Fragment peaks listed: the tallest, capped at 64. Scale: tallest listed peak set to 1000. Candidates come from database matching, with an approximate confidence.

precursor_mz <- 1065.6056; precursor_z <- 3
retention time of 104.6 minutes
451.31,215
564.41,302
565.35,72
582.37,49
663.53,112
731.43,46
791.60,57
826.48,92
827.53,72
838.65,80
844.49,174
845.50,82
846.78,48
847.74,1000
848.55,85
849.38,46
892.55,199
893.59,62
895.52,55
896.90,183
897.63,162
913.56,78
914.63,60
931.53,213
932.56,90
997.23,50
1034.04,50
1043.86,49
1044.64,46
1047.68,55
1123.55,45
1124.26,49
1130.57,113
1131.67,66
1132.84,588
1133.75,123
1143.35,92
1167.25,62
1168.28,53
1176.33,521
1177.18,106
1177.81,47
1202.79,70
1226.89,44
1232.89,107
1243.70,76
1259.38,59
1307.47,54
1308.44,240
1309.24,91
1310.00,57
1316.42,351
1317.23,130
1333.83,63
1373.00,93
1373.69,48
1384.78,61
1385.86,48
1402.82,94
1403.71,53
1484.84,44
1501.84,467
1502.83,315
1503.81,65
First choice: TFQLQLLSPSSSIVPAFNTGTITQVIK[+304.2071]
Confidence in the match: fairly high, 90%
PTMs: a TMTpro tag on K27; Formula: C140[13C]7H241N33[15N]2O43; Calculated mass: 3193.7923 Da; Explained intensity: 71%; Cleavages seen: 12 of 26; Source protein: AP-1 complex subunit gamma-1 (AP1G1, O43747); Position in protein: 757-783; Taxon: Homo sapiens; Observed mass: 3193.795 Da
Fragment annotation: y1 = 451.31, y2 = 564.41, y2 M+1 = 565.35, y8(2+) = 582.37, y3 = 663.53, b6 = 731.43, y4 = 791.60, b7-18 or b16-18(2+) = 826.48, b7 = 844.49, b7 M+1 = 845.50, y13(2+) = 847.74, y5 = 892.55, y5 M+1 = 893.59, y14(2+) = 896.90, b8-18 = 913.56, b8 = 931.53, b8 M+1 = 932.56, y16(2+) = 997.23, y19(2+) = 1132.84, b22-18(2+) = 1143.35, y20-18(2+) = 1167.25, y20(2+) = 1176.33, y21(2+) = 1232.89, b25(2+) = 1316.42, b26(2+) = 1373.00, b13-18 = 1384.78, b13-18 M+1 = 1385.86, b13 = 1402.82, b13 M+1 = 1403.71, b14-17 = 1484.84, b14 = 1501.84, b14 M+1 = 1502.83

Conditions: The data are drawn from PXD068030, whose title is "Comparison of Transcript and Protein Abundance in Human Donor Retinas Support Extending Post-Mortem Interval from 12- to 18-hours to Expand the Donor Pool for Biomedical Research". The sample was prepared from Homo sapiens. Sample conditions: material: retina (macular punch inferior to fovea); mixed in multiplex: post-mortem interval 12 h and 18 h, 7 donors; fraction: high pH fraction 33% acetonitrile. Proteins were proteolysed with trypsin. The fragmentation method was CID, and the measurements were made on Orbitrap Eclipse. MS2 resolution: low (0.5 m/z tolerance).